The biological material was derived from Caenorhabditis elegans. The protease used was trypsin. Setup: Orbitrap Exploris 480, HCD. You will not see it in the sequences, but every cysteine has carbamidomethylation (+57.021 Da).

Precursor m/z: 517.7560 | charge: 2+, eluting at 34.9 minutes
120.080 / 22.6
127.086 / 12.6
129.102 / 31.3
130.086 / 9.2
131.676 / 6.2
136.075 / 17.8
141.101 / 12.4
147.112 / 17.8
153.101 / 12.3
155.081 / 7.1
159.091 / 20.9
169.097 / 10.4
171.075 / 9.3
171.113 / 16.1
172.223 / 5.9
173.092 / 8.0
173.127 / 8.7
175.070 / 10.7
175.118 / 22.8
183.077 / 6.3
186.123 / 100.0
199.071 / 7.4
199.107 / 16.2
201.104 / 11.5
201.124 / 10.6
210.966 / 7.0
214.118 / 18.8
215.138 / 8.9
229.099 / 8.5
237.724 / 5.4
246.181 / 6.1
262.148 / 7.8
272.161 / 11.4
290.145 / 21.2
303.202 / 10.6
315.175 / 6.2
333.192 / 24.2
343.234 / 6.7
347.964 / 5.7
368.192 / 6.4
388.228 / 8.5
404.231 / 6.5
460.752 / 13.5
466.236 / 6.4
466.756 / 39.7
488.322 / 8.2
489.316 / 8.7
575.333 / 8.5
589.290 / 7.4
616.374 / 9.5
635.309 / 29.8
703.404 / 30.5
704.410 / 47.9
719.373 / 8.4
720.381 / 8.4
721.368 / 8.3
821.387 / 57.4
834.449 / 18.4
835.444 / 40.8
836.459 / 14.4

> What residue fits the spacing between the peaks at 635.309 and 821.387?
The gap comes to 186.078. The residue that fits is tryptophan (W), residue mass 186.079.

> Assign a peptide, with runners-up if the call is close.
NVWGSSAWK, very strong

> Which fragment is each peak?
129.10 (y1-H2O); 130.09 (y1-NH3); 147.11 (y1); 159.09 (Imm-W); 186.12 (a2); 214.12 (b2); 333.19 (y2); 404.23 (y3); 635.31 (y6); 821.39 (y7)

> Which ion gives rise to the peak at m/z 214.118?
m/z 214.118 is identified as b2, representing the first 2 residues (NV), charge 1+.